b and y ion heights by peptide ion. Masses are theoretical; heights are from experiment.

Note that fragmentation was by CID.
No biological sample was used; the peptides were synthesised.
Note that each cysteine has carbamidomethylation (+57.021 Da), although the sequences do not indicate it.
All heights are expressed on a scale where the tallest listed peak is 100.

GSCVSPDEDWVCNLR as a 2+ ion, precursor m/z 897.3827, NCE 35
288.20	2	y2
305.09	4	b3
402.25	4	y3
404.16	5	b4
491.19	13	b5
546.25	1	y8++
562.28	34	y4
588.24	1	b6
652.29	8	y10++
661.35	16	y5
695.81	14	y11++
703.27	2	b7
745.34	2	y12++
825.36	14	y13++
832.31	6	b8
847.42	13	y6
868.87	2	y14++
947.34	5	b9
962.45	13	y7
1091.49	7	y8
1133.42	7	b10
1206.52	4	y9
1232.49	14	b11
1303.57	100	y10
1390.61	61	y11
1392.52	6	b12
1489.67	7	y12
1506.56	2	b13
1619.65	3	b14
1649.70	1	y13

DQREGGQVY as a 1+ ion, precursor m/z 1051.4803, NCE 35
400.19	1	b3
529.24	1	b4
586.26	1	b5
643.28	1	b6
652.29	1	y6
771.34	2	b7
808.39	3	y7
870.41	4	b8
936.45	100	y8

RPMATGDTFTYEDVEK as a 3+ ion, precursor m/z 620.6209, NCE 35
188.12	1	y3++
193.10	1	b3++
254.16	3	b2
276.16	5	y2
279.15	1	b5++
310.15	1	y5++
365.17	2	b7++
375.22	10	y3
385.20	3	b3
391.68	14	y6++
415.69	33	b8++
442.21	40	y7++
456.24	13	b4
489.23	50	b9++
490.25	25	y4
515.74	17	y8++
539.75	100	b10++
557.29	32	b5
566.26	9	y9++
619.29	2	y5
623.78	1	y10++
652.29	1	y11++
685.81	22	b12++
702.81	3	y12++
729.33	33	b7
738.33	1	y13++
782.36	77	y6
792.85	15	b14++
830.38	32	b8
852.38	1	y15++
857.37	29	b15++
883.40	77	y7
977.45	19	b9
1030.47	9	y8
1078.50	4	b10
1131.52	1	y9
1241.56	1	b11
1246.55	1	y10
1303.57	1	y11

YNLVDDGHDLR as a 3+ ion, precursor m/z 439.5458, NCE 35
144.61	1	y2++
175.12	1	y1
202.12	1	y3++
270.65	3	y4++
278.11	93	b2
288.20	45	y2
391.20	26	b3
403.23	6	y3
414.19	2	y7++
457.70	1	b8++
463.72	3	y8++
490.27	5	b4
540.29	11	y4
577.28	100	y10++
597.31	3	y5
605.29	6	b5
712.34	3	y6
720.32	4	b6
777.34	1	b7
827.36	9	y7
914.40	1	b8
926.43	1	y8

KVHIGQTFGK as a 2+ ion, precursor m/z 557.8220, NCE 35
204.13	5	y2
228.17	5	b2
268.17	1	b5++
351.20	7	y3
365.23	12	b3
375.71	1	y7++
382.72	1	b7++
444.24	100	y8++
452.25	8	y4
456.26	4	b8++
478.31	23	b4
484.77	5	b9++
493.77	32	y9++
535.34	16	b5
580.31	3	y5
637.33	60	y6
663.39	4	b6
750.41	47	y7
764.44	5	b7
887.47	42	y8
911.51	9	b8
968.53	9	b9
986.54	23	y9

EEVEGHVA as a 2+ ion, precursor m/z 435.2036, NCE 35
189.12	1	y2
256.63	1	y5++
259.09	4	b2
306.16	39	y6++
326.18	3	y3
341.15	9	b6++
358.16	2	b3
370.68	1	y7++
383.20	100	y4
390.68	4	b7++
487.20	1	b4
512.25	71	y5
611.31	14	y6
681.28	1	b6
740.36	1	y7
780.35	1	b7